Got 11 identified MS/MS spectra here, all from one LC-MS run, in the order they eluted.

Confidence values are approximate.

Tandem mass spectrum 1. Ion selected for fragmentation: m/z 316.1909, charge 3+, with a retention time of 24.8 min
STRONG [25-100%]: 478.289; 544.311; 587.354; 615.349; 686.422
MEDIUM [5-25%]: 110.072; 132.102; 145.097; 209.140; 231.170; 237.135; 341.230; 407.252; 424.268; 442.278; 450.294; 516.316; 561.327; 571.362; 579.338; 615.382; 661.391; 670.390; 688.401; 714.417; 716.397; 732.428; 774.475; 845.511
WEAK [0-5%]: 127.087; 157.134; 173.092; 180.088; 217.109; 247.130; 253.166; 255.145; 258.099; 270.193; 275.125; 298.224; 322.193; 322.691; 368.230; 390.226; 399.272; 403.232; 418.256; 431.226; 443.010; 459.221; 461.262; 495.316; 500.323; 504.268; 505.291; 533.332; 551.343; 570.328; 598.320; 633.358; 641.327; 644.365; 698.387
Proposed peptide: TAIRHHVL
Posterior probability: 0.99
Bonds covered: 7 of 7
Annotation: 110.072 = Imm-H, 132.102 = y1, 145.097 = a2, 173.092 = b2, 231.170 = y2, 341.230 = int. AIR, 368.230 = y3, 407.252 = int. IRH, 424.268 = b4-H2O, 431.226 = int. RHH, 442.278 = b4, 478.289 = int. AIRH, 505.291 = y4, 544.311 = int. IRHH, 551.343 = a5, 561.327 = b5-H2O, 579.338 = b5, 644.365 = y5-NH3, 661.391 = y5, 688.401 = a6, 698.387 = b6-H2O, 716.397 = b6, 774.475 = y6, 845.511 = y7

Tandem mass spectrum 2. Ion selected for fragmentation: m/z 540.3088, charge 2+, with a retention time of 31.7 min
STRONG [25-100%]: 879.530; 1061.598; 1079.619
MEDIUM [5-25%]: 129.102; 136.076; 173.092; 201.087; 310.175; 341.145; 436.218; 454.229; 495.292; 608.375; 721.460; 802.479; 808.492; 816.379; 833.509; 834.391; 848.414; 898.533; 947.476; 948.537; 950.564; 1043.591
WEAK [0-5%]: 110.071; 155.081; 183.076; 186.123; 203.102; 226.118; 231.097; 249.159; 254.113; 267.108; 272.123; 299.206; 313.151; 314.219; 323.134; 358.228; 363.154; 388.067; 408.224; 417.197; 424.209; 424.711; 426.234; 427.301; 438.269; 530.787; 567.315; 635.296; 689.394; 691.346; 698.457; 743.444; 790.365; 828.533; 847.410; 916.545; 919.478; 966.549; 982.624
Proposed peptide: EAASLLGKKY
Posterior probability: 0.99
Bonds covered: 9 of 9
Annotation: 136.076 = Imm-Y, 173.092 = a2, 183.076 = b2-H2O, 201.087 = b2, 254.113 = b3-H2O, 272.123 = b3, 299.206 = int. LGK, 310.175 = y2, 314.219 = int. GKK, 341.145 = b4-H2O, 427.301 = int. LGKK, 438.269 = y3, 454.229 = b5-H2O, 495.292 = y4, 567.315 = b6-H2O, 608.375 = y5, 721.460 = y6, 808.492 = y7, 879.530 = y8, 898.533 = b9, 950.564 = y9

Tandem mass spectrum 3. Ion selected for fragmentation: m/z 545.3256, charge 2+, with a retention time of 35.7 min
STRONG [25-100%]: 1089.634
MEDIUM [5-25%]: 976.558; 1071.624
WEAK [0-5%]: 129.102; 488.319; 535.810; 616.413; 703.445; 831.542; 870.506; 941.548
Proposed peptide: [Gln->pyro-Glu]-QFKSKLRSL
Posterior probability: 0.90
Bonds covered: 4 of 8
Annotation: 488.319 = y4, 616.413 = y5, 703.445 = y6, 831.542 = y7, 1089.634 = precursor

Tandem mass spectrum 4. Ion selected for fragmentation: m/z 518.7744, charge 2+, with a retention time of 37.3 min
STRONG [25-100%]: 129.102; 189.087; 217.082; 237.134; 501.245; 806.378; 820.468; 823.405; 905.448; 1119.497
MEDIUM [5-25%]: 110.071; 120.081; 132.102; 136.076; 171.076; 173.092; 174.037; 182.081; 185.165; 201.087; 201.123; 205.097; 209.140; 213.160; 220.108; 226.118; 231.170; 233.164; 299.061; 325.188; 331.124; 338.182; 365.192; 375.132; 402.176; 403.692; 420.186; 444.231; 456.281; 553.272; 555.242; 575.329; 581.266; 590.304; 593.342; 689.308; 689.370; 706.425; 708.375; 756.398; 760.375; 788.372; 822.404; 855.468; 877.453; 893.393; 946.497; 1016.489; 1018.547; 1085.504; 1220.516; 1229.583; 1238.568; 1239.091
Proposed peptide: SENIHPQVL
Posterior probability: 0.99
Bonds covered: 6 of 8
Annotation: 110.071 = Imm-H, 132.102 = y1, 189.087 = a2, 213.160 = y2-H2O, 217.082 = b2, 231.170 = y2, 325.188 = int. PQV, 331.124 = b3, 365.192 = int. NIH, 403.692 = b7++, 456.281 = y4, 553.272 = a5, 581.266 = b5, 593.342 = y5, 706.425 = y6, 788.372 = b7-H2O, 806.378 = b7, 820.468 = y7, 877.453 = a8, 905.448 = b8

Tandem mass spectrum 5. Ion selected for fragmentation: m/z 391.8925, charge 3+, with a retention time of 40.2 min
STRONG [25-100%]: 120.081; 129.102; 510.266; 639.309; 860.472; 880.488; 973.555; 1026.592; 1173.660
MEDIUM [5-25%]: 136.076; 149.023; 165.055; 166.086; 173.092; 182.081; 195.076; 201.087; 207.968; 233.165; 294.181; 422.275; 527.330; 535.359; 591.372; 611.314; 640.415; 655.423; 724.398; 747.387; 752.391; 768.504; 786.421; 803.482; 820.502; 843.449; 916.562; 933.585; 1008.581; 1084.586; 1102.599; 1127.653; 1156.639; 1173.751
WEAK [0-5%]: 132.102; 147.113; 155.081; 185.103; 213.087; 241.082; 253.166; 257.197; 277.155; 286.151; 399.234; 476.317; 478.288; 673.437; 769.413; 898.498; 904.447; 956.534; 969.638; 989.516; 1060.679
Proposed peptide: [Gln->pyro-Glu]-QELRELKKF
Posterior probability: 0.99
Bonds covered: 7 of 8
Annotation: 120.081 = Imm-F, 166.086 = y1, 213.087 = a2, 241.082 = b2, 277.155 = y2-NH3, 294.181 = y2, 399.234 = int. ELR, 422.275 = y3, 510.266 = b4, 527.330 = int. RELK, 535.359 = y4, 611.314 = a5, 639.309 = b5, 724.398 = a6, 752.391 = b6, 803.482 = y6-NH3, 820.502 = y6, 880.488 = b7, 916.562 = y7-NH3, 933.585 = y7, 1008.581 = b8, 1173.660 = precursor

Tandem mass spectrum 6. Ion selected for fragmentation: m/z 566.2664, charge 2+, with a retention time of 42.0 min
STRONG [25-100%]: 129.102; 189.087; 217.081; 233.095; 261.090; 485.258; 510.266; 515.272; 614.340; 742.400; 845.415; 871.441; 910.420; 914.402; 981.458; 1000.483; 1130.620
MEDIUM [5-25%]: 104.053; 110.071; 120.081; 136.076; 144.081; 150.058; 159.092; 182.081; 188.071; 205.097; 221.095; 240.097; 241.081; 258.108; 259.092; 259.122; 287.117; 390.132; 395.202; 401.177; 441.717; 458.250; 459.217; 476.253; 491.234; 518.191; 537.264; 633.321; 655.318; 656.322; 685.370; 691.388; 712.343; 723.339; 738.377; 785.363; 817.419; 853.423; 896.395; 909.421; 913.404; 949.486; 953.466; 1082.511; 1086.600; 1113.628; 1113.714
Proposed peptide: MEEQVGPRW
Posterior probability: 0.99
Bonds covered: 7 of 8
Annotation: 104.053 = Imm-M, 159.092 = Imm-W, 205.097 = y1, 233.095 = a2, 261.090 = b2, 390.132 = b3, 458.250 = y3, 515.272 = y4, 518.191 = b4, 614.340 = y5, 742.400 = y6, 853.423 = y7-H2O, 871.441 = y7, 909.421 = b8-H2O, 1000.483 = y8

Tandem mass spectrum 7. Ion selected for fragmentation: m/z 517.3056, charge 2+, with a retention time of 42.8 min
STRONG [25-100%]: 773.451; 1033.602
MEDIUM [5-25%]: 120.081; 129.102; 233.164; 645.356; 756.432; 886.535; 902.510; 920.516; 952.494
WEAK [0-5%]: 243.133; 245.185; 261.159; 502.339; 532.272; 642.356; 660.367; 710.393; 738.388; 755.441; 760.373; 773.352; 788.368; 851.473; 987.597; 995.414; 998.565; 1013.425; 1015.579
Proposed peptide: FIKIRDEL
Posterior probability: 0.99
Bonds covered: 5 of 7
Annotation: 120.081 = Imm-F, 233.164 = a2, 243.133 = y2-H2O, 261.159 = b2, 502.339 = b4, 532.272 = y4, 645.356 = y5, 755.441 = y6-H2O, 773.451 = y6, 886.535 = y7, 902.510 = b7, 1033.602 = precursor

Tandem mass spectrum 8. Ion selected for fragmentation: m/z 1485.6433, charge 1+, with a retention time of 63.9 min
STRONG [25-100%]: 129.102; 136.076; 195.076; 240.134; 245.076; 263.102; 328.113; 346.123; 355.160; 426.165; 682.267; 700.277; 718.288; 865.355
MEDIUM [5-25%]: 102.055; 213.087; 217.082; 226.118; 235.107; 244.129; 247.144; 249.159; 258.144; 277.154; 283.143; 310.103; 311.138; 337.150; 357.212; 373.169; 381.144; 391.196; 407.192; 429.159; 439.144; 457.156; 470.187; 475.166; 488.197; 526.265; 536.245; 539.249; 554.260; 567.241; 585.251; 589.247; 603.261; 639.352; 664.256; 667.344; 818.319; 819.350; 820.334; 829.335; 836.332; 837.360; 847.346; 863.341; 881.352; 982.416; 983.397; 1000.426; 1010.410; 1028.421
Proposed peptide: ETDEKDFYLYY
Posterior probability: 0.99
Bonds covered: 6 of 10
Annotation: 102.055 = a1, 136.076 = Imm-Y, 346.123 = b3, 355.160 = int. DEK-H2O, 373.169 = int. DEK, 391.196 = int. KDF, 426.165 = int. DFY, 475.166 = b4, 488.197 = int. DEKD, 539.249 = int. DFYL, 554.260 = int. KDFY, 585.251 = b5-H2O, 603.261 = b5, 700.277 = b6-H2O, 718.288 = b6, 837.360 = a7, 847.346 = b7-H2O, 865.355 = b7, 1000.426 = a8, 1010.410 = b8-H2O, 1028.421 = b8

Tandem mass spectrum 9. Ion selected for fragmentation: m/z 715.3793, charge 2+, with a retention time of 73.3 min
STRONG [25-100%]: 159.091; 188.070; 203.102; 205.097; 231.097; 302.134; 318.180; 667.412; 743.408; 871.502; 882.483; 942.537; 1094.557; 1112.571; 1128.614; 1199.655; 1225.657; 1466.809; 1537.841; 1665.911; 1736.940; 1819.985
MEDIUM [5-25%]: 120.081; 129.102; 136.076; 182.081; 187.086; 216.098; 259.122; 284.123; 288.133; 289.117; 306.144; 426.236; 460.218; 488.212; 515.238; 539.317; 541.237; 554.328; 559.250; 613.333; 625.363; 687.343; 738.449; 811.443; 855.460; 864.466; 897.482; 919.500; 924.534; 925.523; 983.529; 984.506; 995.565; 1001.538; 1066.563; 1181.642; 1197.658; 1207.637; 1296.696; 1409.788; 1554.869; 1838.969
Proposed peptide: TEAWAKPLSQLW
Posterior probability: 0.99
Bonds covered: 9 of 11
Annotation: 159.091 = Imm-W, 187.086 = y1-H2O, 203.102 = a2, 205.097 = y1, 216.098 = int. SQ, 231.097 = b2, 284.123 = b3-H2O, 302.134 = b3, 318.180 = y2, 426.236 = int. PLSQ, 460.218 = a4, 488.212 = b4, 539.317 = int. PLSQL, 541.237 = b5-H2O, 559.250 = b5, 613.333 = b11++, 687.343 = b6, 743.408 = y6, 871.502 = y7, 897.482 = b8, 924.534 = y8-H2O, 942.537 = y8, 984.506 = b9, 1094.557 = b10-H2O, 1112.571 = b10, 1128.614 = y9, 1181.642 = y10-H2O, 1197.658 = a11, 1199.655 = y10, 1207.637 = b11-H2O, 1225.657 = b11

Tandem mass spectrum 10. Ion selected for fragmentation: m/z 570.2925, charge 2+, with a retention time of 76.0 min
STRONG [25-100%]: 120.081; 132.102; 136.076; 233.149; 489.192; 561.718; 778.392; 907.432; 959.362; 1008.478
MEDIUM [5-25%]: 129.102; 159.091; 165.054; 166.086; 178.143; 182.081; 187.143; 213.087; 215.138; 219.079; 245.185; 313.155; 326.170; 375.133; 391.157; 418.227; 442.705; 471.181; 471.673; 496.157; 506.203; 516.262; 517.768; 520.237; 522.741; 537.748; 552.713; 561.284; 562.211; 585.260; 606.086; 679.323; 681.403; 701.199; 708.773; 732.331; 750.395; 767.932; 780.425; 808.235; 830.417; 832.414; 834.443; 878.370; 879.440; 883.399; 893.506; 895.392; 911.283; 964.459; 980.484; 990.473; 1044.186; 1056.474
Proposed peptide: DMLRYVETL
Posterior probability: 0.99
Bonds covered: 7 of 8
Annotation: 132.102 = y1, 136.076 = Imm-Y, 215.138 = y2-H2O, 219.079 = a2, 233.149 = y2, 516.262 = b4, 561.284 = precursor-H2O++, 679.323 = b5, 750.395 = a6, 778.392 = b6, 780.425 = y6, 879.440 = a7, 893.506 = y7, 907.432 = b7, 980.484 = a8, 990.473 = b8-H2O, 1008.478 = b8

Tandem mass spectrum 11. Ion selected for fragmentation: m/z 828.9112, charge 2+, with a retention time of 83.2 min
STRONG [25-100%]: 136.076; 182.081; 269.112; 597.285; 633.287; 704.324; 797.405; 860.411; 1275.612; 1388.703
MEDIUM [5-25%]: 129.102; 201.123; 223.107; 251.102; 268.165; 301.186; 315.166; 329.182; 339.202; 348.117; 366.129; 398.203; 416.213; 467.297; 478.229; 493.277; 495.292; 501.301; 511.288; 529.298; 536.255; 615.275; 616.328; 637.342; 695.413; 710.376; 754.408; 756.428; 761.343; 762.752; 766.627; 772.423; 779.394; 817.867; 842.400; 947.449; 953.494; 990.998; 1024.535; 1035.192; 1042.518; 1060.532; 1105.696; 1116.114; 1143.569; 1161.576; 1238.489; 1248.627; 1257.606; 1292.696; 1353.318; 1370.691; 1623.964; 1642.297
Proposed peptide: YSDPGLAGVSLTGGLSY
Posterior probability: 0.99
Bonds covered: 12 of 16
Annotation: 136.076 = Imm-Y, 182.081 = y1, 201.123 = int. SL, 223.107 = a2, 251.102 = b2, 268.165 = int. PGL, 269.112 = y2, 315.166 = int. AGVS, 329.182 = int. LTGG, 339.202 = int. PGLA, 348.117 = b3-H2O, 366.129 = b3, 478.229 = y5-H2O, 495.292 = int. PGLAGV, 597.285 = y6, 615.275 = b6-H2O, 633.287 = b6, 704.324 = b7, 710.376 = y7, 761.343 = b8, 779.394 = y8-H2O, 797.405 = y8, 842.400 = b9-H2O, 860.411 = b9, 947.449 = b10, 953.494 = y10, 1024.535 = y11, 1042.518 = b11-H2O, 1060.532 = b11, 1143.569 = b12-H2O, 1161.576 = b12, 1257.606 = b14-H2O, 1275.612 = b14, 1370.691 = b15-H2O, 1388.703 = b15

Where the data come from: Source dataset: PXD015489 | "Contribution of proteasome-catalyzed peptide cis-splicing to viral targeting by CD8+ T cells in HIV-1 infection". organism=Homo sapiens. Conditions of this sample: strain: C8166; material: T cell line cells; treatment: uninfected; extract: HLA class I-bound peptides (W6/32 immunoprecipitation). Peptides analyzed as is, no protease digest. The spectra were recorded on Orbitrap Fusion Lumos.